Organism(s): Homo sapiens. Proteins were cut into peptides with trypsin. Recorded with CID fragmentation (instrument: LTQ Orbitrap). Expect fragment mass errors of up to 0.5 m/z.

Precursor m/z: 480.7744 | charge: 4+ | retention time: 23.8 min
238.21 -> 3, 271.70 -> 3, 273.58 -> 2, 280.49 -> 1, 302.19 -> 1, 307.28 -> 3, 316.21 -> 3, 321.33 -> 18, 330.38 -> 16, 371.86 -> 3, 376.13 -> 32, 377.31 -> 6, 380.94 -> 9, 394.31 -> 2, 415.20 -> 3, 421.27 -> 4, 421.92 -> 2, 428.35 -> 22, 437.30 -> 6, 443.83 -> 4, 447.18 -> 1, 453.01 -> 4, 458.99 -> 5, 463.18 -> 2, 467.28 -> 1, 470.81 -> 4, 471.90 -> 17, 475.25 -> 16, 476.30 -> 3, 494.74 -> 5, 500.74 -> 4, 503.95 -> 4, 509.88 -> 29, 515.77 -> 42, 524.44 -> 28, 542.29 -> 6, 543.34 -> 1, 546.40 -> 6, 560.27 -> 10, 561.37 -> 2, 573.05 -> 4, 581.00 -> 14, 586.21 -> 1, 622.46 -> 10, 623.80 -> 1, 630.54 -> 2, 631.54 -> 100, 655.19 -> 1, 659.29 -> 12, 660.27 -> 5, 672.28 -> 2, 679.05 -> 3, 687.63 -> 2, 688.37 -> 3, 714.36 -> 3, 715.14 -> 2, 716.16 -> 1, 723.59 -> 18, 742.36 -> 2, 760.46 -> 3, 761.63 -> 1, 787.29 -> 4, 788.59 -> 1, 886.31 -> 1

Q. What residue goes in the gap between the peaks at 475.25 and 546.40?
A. The spacing of 71.15 matches alanine (A), whose residue mass is 71.04.

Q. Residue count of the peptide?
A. 14 residues.

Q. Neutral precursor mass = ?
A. 1919.068 Da, from (m/z − 1.00728) × 4.

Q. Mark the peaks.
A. 631.54 [y10++], 376.13 [y1], 524.44 [y8++], 723.59 [b12++], 471.90 [b7-H2O++ or y7-H2O++], 330.38 [b4++ or y4++], 475.25 [y2], 581.00 [y9++], 659.29 [b4], 560.27 [b3], 542.29 [b3-H2O], 377.31 [y1 isotope], 546.40 [y3], 476.30 [y2 isotope], 760.46 [b5], 561.37 [b3 isotope], 543.34 [b3-H2O isotope], 761.63 [b5 isotope]

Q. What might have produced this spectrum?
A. [TMT6plex]-TQTVTISDNANAVK[TMT6plex]
Match probability: 0.99

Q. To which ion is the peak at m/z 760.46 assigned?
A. Peak m/z 760.46 -> b5: the first 5 residues (TQTVT), charge 1+.

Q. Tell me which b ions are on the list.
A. b3, b4, b5 and b12.